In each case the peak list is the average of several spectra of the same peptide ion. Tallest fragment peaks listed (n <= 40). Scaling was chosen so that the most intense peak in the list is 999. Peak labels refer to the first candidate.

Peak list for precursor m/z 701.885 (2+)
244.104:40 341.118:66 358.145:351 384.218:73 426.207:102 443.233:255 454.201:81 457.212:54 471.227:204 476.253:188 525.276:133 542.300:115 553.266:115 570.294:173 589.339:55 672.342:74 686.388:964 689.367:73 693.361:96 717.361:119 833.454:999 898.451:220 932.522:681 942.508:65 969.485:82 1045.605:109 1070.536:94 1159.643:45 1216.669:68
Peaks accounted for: y4 at 476.253; y5 +L at 589.339; y6 +P at 686.388; y7 +F at 833.454; y8 +V at 932.522; y9 +I at 1045.605; y10 +N at 1159.643; y11 +G at 1216.669; b2 +WG at 244.104; b3 +N at 358.145; b4 +I at 471.227; b5 +V at 570.294; b6 +F at 717.361; b3-NH3 at 341.118; b4-NH3 at 454.201; b5-NH3 at 553.266; a4 at 443.233; a5 at 542.300; a6 at 689.367; p-NH3++ at 693.361; int(GNIV) at 384.218
Proposed peptide: WGNIVFPLPFGR 99%
Chemical formula: C70H99N17O14; Order not fixed by the main ion series: P9-R12

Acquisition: The sample was sourced from Zea mays. Fragmentation method: CID.